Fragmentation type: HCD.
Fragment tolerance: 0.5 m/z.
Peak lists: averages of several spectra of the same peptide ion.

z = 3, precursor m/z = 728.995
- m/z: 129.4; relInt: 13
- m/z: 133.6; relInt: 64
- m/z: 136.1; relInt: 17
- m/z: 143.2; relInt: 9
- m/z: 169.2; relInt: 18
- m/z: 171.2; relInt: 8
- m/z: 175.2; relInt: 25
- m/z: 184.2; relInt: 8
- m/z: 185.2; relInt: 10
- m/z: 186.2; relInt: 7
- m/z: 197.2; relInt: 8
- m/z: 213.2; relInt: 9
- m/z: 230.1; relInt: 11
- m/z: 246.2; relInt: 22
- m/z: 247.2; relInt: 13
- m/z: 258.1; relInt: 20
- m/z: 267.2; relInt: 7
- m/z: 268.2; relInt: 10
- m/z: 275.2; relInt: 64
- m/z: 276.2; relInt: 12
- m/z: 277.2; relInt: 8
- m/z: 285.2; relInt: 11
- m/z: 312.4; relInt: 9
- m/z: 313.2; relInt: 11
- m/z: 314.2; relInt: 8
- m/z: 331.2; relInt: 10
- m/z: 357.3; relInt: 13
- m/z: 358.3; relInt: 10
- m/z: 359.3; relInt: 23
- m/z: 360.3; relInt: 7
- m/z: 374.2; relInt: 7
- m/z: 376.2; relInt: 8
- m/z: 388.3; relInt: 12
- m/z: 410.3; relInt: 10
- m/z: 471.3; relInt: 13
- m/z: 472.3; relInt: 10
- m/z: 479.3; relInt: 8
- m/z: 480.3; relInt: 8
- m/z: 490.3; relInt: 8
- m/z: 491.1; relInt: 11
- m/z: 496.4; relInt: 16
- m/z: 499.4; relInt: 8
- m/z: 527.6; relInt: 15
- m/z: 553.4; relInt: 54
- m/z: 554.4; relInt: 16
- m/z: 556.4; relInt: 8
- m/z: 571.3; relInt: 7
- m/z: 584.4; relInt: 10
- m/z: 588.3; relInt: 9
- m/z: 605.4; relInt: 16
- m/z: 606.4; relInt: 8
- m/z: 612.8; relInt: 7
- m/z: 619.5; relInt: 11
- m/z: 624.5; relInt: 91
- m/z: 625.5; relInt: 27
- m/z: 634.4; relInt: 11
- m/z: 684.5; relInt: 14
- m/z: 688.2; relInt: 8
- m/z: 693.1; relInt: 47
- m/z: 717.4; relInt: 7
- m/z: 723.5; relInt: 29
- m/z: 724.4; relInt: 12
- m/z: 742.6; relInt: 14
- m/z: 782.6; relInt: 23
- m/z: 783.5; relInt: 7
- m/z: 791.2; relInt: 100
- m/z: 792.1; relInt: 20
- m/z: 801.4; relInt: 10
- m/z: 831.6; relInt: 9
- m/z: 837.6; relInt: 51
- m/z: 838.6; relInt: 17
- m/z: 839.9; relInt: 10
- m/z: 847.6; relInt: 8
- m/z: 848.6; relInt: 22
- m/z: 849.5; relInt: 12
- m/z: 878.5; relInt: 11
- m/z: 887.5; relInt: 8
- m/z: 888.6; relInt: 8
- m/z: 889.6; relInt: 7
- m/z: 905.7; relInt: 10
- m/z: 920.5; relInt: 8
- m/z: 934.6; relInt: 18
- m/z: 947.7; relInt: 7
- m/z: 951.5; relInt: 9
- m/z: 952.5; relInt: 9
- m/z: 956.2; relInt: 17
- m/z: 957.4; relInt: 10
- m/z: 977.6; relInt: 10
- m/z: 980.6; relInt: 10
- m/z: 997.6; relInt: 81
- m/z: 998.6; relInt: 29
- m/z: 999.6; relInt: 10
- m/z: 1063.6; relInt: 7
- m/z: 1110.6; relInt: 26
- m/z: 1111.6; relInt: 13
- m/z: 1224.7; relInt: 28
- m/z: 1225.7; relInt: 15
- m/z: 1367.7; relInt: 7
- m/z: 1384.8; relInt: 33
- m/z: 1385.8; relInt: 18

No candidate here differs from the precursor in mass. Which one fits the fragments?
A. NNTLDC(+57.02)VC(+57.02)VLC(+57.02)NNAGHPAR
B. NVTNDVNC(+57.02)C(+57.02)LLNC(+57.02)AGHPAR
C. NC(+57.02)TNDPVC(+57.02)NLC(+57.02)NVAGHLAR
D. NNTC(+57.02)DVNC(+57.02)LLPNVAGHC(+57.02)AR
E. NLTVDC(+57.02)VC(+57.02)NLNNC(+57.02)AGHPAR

C: NC(+57.02)TNDPVC(+57.02)NLC(+57.02)NVAGHLAR. Matching b and y ions: 5 for A, 6 for B, 27 for C, 9 for D and 4 for E.

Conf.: 99%
Explained peaks: 175.2 is y1 | 246.2 is y2 | 359.3 is y3 | 496.4 is y4 | 553.4 is y5 | 624.5 is y6 | 723.5 is y7 | 837.6 is y8 | 997.6 is y9 | 499.4 is y9(2+) | 1110.6 is y10 | 1224.7 is y11 | 612.8 is y11(2+) | 1384.8 is y12 | 693.1 is y12(2+) | 742.6 is y13(2+) | 791.2 is y14(2+) | 848.6 is y15(2+) | 905.7 is y16(2+) | 956.2 is y17(2+) | 275.2 is b2 | 376.2 is b3 | 490.3 is b4 | 605.4 is b5 | 801.4 is b7 | 479.3 is y4-NH3 | 1367.7 is y12-NH3 | 258.1 is b2-NH3 | 360.3 is y3 iso1 | 554.4 is y5 iso1 | 625.5 is y6 iso1 | 724.4 is y7 iso1 | 838.6 is y8 iso1 | 998.6 is y9 iso1 | 1111.6 is y10 iso1 | 1225.7 is y11 iso1 | 1385.8 is y12 iso1